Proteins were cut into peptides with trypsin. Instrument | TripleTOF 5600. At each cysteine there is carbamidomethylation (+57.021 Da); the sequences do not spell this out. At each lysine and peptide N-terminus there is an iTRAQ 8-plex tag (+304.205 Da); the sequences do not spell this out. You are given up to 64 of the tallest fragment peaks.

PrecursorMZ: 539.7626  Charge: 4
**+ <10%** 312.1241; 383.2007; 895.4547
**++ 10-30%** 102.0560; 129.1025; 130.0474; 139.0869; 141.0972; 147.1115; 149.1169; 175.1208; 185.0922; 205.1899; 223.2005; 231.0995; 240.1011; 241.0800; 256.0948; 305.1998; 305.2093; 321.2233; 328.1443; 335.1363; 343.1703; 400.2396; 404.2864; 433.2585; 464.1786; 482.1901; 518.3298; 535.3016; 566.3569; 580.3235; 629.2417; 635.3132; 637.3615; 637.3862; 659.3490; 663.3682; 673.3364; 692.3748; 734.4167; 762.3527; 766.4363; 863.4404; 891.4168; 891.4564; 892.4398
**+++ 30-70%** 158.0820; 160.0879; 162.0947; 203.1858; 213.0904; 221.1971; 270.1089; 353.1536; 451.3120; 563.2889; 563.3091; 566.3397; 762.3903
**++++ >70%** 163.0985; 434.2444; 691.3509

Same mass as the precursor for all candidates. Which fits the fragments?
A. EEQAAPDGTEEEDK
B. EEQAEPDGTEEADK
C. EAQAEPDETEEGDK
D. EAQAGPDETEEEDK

EEQAEPDGTEEADK, candidate B. In terms of matched b and y ions, the counts are 5 for A, 8 for B, 3 for C and 3 for D.

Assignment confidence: 99%
Peak assignments:
305.2093 → tag ion
434.2444 → b1
451.3120 → y1
535.3016 → a2
563.2889 → b2
566.3397 → y2
637.3862 → y3
663.3682 → a3
673.3364 → b3-H2O
691.3509 → b3
762.3903 → b4
766.4363 → y4
891.4168 → b5
895.4547 → y5